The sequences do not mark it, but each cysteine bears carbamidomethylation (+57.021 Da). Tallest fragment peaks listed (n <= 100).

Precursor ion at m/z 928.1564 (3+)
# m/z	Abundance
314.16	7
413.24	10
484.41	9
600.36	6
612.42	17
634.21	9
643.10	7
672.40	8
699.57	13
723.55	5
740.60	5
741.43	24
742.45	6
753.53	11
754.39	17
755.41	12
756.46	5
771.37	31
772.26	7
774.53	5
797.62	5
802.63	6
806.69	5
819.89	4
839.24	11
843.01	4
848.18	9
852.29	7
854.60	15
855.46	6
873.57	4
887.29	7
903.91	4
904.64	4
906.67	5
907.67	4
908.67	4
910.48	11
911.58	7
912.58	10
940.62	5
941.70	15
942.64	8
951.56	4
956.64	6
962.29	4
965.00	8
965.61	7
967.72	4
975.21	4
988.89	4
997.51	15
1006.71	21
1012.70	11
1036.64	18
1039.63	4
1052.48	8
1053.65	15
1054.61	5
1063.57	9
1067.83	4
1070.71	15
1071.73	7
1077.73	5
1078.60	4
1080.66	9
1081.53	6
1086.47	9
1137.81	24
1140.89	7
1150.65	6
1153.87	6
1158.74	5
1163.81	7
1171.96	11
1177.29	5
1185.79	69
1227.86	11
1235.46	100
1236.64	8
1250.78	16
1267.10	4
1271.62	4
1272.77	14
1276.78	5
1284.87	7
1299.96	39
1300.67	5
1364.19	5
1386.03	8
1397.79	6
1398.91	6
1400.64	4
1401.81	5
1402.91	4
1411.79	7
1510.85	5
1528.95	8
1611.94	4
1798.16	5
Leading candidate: VNDQTNVPVIFGILTTESIEQAVER[+10.0083]
Confidence: confident
Modified residues: a heavy SILAC label on R25 | Precursor error: +1.8 ppm | Protein's organism: Staphylococcus aureus
Fragment matches: y2+ 314.16 | y3+ 413.24 | y4+ 484.41 | y5+ 612.42 | y6+ 741.43 | y7+ 854.60 | y8+ 941.70 | y9+ 1070.71 | y10+ 1171.96 | y11+ 1272.77 | y12+ 1386.03 | y15++ 852.29 | y16++ 908.67 | y18++ 1006.71 | y21++ 1163.81 | b6+ 672.40 | b7+ 771.37 | b9+ 967.72 | b10+ 1080.66 | b12+ 1284.87 | b12++ 643.10 | b13+ 1397.79 | b13++ 699.57 | b14+ 1510.85 | b15+ 1611.94 | b15++ 806.69 | b18++ 965.00 | b20++ 1086.47 | b22++ 1185.79 | b23++ 1235.46 | b24++ 1299.96 | y6-H2O+ 723.55 | y9-NH3+ 1053.65 | b7-H2O+ 753.53 | b7-NH3+ 754.39 | b10-NH3+ 1063.57 | b12-H2O++ 634.21 | b16-H2O++ 848.18 | b17-H2O++ 912.58 | b19-H2O++ 1012.70 | b11+ or y22++ 1227.86 | y6+ isotope 742.45 | b7+ isotope 772.26 | y7+ isotope 855.46 | y8+ isotope 942.64 | y9-NH3+ isotope 1054.61 | y9+ isotope 1071.73 | b10+ isotope 1081.53 | b13+ isotope 1398.91

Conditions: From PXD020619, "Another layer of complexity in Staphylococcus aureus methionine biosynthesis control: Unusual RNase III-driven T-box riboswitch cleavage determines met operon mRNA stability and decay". Biological source: Staphylococcus aureus subsp. aureus str. Newman. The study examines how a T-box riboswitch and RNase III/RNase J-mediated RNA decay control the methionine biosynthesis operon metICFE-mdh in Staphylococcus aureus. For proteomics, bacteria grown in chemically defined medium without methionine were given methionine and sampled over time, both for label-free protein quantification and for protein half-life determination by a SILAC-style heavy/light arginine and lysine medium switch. Protease for the digest: trypsin. Tandem mass spectra were obtained by CID. Fragment m/z values are accurate only to about 0.5.